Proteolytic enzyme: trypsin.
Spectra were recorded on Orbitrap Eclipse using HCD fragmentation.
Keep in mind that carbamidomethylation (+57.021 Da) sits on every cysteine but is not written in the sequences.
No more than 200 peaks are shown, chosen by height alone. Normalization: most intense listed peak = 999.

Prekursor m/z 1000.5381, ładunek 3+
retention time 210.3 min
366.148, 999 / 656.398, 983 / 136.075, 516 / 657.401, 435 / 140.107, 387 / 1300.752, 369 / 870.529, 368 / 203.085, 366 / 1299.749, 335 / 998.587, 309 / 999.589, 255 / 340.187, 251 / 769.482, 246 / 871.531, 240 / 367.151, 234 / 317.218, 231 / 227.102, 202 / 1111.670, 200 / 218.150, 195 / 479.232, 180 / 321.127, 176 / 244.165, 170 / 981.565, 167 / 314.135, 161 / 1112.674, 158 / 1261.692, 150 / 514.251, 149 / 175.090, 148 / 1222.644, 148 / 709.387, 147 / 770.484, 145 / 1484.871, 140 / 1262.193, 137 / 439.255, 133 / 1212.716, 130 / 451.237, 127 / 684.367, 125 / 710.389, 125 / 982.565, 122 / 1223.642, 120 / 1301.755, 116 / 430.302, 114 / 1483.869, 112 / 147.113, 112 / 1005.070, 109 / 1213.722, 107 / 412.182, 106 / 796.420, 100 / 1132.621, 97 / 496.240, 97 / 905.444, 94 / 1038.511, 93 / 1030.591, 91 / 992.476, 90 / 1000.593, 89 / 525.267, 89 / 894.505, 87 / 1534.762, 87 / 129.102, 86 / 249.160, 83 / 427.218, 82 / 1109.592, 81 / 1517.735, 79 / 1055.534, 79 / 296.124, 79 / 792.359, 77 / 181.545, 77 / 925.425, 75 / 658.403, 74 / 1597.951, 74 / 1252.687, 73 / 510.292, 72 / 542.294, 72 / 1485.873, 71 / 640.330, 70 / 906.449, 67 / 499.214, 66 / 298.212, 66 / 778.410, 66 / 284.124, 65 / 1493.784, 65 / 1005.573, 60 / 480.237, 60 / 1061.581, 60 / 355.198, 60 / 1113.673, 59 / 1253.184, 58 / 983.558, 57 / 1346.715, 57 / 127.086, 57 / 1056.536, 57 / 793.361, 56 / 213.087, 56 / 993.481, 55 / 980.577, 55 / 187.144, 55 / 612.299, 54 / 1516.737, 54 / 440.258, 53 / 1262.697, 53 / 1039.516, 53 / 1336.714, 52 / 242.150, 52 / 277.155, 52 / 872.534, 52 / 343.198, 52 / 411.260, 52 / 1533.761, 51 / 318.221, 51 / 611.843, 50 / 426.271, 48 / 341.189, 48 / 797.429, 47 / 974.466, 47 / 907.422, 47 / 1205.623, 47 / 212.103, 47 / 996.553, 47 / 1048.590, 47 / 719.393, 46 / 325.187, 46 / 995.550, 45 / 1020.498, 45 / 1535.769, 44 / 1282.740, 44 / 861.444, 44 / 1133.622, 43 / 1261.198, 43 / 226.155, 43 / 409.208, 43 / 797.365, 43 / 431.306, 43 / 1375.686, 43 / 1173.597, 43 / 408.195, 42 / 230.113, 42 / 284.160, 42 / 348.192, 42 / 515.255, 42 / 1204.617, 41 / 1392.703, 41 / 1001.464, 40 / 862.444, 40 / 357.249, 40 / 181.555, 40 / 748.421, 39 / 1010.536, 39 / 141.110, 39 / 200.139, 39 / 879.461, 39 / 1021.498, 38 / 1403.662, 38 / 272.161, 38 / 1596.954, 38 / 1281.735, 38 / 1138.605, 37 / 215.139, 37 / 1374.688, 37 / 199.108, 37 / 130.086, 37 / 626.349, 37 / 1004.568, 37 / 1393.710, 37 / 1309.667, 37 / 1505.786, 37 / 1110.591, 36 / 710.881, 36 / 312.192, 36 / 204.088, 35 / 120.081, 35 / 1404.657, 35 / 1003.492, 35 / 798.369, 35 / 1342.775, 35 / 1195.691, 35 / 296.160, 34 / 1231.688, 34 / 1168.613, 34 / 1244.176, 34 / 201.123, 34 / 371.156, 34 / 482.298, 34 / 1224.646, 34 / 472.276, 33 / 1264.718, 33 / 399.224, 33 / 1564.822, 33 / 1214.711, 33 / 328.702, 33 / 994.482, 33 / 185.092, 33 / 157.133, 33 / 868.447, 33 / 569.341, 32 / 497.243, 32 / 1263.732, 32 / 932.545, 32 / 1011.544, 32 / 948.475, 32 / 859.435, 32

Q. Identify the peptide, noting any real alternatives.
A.
#1 AMYLPDTLSPADQLK[Propionyl]STLQTLPEIVAK (prob. 0.90)

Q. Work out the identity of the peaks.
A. 129.102: y1-H2O+, 130.086: y1-NH3+, 136.075: imm Y, 147.113: y1+, 175.090: a2+, 185.092: internal SP, 187.144: internal TL-CO, 199.108: internal PE-CO, 200.139: y2-H2O+, 201.123: y2-NH3+, 203.085: b2+, 204.088: b2+ 13C, 212.103: internal QT-H2O, 213.087: internal PD, 215.139: internal TL, 218.150: y2+, 227.102: internal PE, 230.113: internal QT, 242.150: internal QL, 244.165: internal K[Propionyl]S-CO, 249.160: internal YL-CO, 272.161: internal K[Propionyl]S, 277.155: internal YL, 284.124: internal PAD, 296.124: internal PDT-H2O, 298.212: internal LK[Propionyl], 312.192: internal TLP, 314.135: internal PDT, 317.218: y3+, 318.221: y3+ 13C, 325.187: internal TLQ-H2O, 328.702: y6++, 340.187: internal LPE, 341.189: internal LPE 13C, 343.198: internal TLQ, 366.148: b3+, 367.151: b3+ 13C, 371.156: internal SPAD, 399.224: internal TLSP, 408.195: internal MYL, 412.182: internal PADQ, 426.271: internal QLK[Propionyl], 427.218: internal LPDT, 430.302: y4+, 431.306: y4+ 13C, 439.255: internal PEIV, 440.258: internal PEIV 13C, 451.237: a4+, 479.232: b4+, 480.237: b4+ 13C, 510.292: internal PEIVA, 514.251: internal PDTLS, 515.255: internal PDTLS 13C, 525.267: internal PADQL, 656.398: y6+, 657.401: y6+ 13C, 658.403: y6+ 13C2, 709.387: internal PADQLK[Propionyl], 710.389: internal PADQLK[Propionyl] 13C, 769.482: y7+, 770.484: y7+ 13C, 792.359: b7+, 793.361: b7+ 13C, 870.529: y8+, 871.531: y8+ 13C, 872.534: y8+ 13C2, 905.444: b8+, 906.449: b8+ 13C, 974.466: b9-H2O+, 980.577: y9-H2O+, 981.565: y9-NH3+, 982.565: y9-NH3+ 13C, 992.476: b9+, 993.481: b9+ 13C, 994.482: b9+ 13C2, 998.587: y9+, 999.589: y9+ 13C, 1000.593: y9+ 13C2, 1004.568: y18++, 1111.670: y10+, 1112.674: y10+ 13C, 1113.673: y10+ 13C2, 1195.691: y11-NH3+, 1212.716: y11+, 1213.722: y11+ 13C, 1252.687: y23-NH3++, 1253.184: y23-NH3++ 13C, 1261.198: y23++, 1281.735: y12-H2O+, 1282.740: y12-H2O+ 13C, 1299.749: y12+, 1300.752: y12+ 13C, 1301.755: y12+ 13C2, 1403.662: b13+, 1404.657: b13+ 13C, 1483.869: y13+, 1484.871: y13+ 13C, 1485.873: y13+ 13C2, 1516.737: b14+, 1517.735: b14+ 13C, 1596.954: y14+

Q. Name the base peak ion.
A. Peak at m/z 366.148, assigned b3+: the first 3 residues (AMY), charge 1+.

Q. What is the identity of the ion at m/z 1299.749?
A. The m/z 1299.749 peak is y12+, meaning the last 12 residues (STLQTLPEIVAK), charge 1+.

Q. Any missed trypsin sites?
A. It has none.

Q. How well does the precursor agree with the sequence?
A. The expected m/z is 1000.5385, making the error -0.4 ppm.